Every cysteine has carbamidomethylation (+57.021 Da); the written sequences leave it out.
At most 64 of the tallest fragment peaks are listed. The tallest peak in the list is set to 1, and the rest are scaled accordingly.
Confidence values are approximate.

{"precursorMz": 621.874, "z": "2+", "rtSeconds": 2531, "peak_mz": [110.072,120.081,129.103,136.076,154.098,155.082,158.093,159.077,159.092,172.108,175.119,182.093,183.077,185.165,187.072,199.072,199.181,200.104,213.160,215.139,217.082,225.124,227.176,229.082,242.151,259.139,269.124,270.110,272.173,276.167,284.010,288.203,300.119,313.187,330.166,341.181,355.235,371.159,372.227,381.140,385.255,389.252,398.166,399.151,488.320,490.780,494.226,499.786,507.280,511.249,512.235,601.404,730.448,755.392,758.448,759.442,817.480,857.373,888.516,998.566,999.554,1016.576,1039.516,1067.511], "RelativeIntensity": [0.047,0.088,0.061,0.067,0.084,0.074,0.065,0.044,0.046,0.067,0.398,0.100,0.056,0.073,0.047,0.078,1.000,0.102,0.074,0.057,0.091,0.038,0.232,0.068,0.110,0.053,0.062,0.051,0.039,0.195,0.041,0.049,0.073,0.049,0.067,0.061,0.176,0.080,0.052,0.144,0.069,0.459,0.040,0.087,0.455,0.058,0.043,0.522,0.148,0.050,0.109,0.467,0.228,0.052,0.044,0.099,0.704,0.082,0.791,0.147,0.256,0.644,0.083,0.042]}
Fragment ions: {"175.119": "y1 +R", "276.167": "y2 +T", "389.252": "y3 +L", "488.320": "y4 +V", "601.404": "y5 +L", "730.448": "y6 +E", "817.480": "y7 +S", "888.516": "y8 +A", "1016.576": "y9 +Q", "227.176": "b2 +LI", "355.235": "b3 +Q", "158.093": "y1-17", "259.139": "y2-17", "372.227": "y3-17", "998.566": "y9-18", "999.554": "y9-17", "499.786": "y9-18^2", "199.181": "a2", "159.077": "int. AS", "172.108": "int. QA-28", "185.165": "int. LV-28", "199.072": "int. SE-18", "200.104": "int. QA", "213.160": "int. LV", "215.139": "int. LT", "217.082": "int. SE", "242.151": "int. IQ", "313.187": "int. IQA", "330.166": "int. SEL"}
Hits:
  LIQASELVLTR (prob. 99%)
Elemental formula: C55H99N15O17
Bonds covered: 9 of 10
Neutral mass: 1241.733 Da

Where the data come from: Organism(s): Homo sapiens. Fragmentation mode: HCD.